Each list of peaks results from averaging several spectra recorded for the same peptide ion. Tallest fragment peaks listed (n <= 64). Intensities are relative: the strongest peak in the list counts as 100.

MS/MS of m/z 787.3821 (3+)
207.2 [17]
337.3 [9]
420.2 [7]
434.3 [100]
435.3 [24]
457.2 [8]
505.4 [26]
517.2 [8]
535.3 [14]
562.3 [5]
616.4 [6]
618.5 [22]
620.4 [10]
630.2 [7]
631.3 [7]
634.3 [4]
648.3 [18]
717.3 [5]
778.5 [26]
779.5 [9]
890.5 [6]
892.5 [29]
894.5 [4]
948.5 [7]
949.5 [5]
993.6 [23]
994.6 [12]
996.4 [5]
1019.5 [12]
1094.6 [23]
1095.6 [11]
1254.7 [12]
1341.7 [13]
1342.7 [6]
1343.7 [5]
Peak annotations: y3 (337.3), y4 (434.3), y5 (505.4), y6 (618.5), y7 (778.5), y8 (892.5), y9 (993.6), y10 (1094.6), y11 (1254.7), y12 (1341.7), b4 (420.2), b5 (535.3), b6 (648.3), b9 (948.5), b10 (1019.5), b5-H2O (517.2), b6-H2O (630.2), a2 (207.2), y4 M+1 (435.3), y7 M+1 (779.5), b9 M+1 (949.5), y9 M+1 (994.6), y10 M+1 (1095.6), y12 M+1 (1342.7)
Top candidate: YAGQDIVSNASC[+57.0215]TTNC[+57.0215]LAPL[+6.0201]AK
Match confidence: 0.99
Bonds covered: 14 of 21
Species: Escherichia coli

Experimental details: The sample analysed here came from Escherichia coli. Precursor fragmentation: HCD. The fragment scans are low resolution (about ±0.5 m/z).